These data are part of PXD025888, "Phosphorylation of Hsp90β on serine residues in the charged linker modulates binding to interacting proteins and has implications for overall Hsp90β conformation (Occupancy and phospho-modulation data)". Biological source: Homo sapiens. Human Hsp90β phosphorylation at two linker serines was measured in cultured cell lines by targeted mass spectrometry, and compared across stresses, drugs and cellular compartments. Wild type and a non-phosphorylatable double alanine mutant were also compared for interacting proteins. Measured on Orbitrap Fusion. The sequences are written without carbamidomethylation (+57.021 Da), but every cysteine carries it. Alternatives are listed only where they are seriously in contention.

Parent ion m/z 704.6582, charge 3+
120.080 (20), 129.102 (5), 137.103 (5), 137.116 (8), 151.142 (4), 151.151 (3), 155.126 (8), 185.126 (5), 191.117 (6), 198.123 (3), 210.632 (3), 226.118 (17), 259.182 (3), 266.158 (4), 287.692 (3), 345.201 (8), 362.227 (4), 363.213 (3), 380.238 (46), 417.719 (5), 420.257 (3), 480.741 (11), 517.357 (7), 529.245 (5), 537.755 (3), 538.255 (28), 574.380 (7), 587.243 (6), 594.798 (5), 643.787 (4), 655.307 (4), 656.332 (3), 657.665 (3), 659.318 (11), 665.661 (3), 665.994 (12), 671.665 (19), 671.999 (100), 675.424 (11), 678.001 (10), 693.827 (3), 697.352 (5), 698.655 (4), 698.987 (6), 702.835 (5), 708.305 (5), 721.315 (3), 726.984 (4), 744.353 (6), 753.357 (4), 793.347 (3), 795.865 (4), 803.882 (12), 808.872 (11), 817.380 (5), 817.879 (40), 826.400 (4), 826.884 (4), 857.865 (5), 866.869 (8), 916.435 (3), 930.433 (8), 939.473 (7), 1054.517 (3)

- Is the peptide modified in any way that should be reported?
  Yes, the peptide bears a heavy SILAC label on R1, a heavy SILAC label on R3, phosphorylation on S9 and a heavy SILAC label on K18.

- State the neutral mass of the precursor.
  With 1.00728 as the proton mass, (m/z − 1.00728) × 3 = 2110.953 Da.

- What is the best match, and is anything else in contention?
  R[Label:13C(6)15N(4)]SR[Label:13C(6)15N(4)]PTSEGS[Phospho]DIESTEPQK[Label:13C(6)15N(2)]
Probability correct: 0.90
Other candidates: R[Label:13C(6)15N(4)]SR[Label:13C(6)15N(4)]PTS[Phospho]EGSDIESTEPQK[Label:13C(6)15N(2)], probability 0.05
The fragments leave the site open.

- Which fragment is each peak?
  137.116 y1-H2O, 155.126 y1, 198.123 internal PQ-CO, 210.632 b3++, 226.118 internal PQ, 266.158 y2-NH3, 362.227 y3-H2O, 363.213 y3-NH3, 380.238 y3, 417.719 b7++, 420.257 b3, 480.741 b9-H3PO4++, 538.255 b10-H3PO4++, 587.243 b10++, 594.798 b11-H3PO4++, 643.787 b11++, 655.307 y12-H3PO4++, 659.318 b12-H3PO4++, 671.999 p-H3PO4+++, 697.352 y6, 698.655 p-H2O+++, 698.987 p-NH3+++, 702.835 b13-H3PO4++, 708.305 b12++, 753.357 b14-H3PO4++, 793.347 b14-H2O++, 817.879 b15-H3PO4++, 826.400 y7, 857.865 b15-H2O++, 866.869 b15++, 930.433 b17-H3PO4++, 1054.517 y9

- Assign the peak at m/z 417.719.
  m/z 417.719 is b7++: the first 7 residues (RSRPTSE), charge 2+.

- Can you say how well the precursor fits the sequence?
  By calculation the m/z is 704.6582, which means an error of +0.1 ppm.

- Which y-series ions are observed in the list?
  y1, y3, y6, y7 and y9.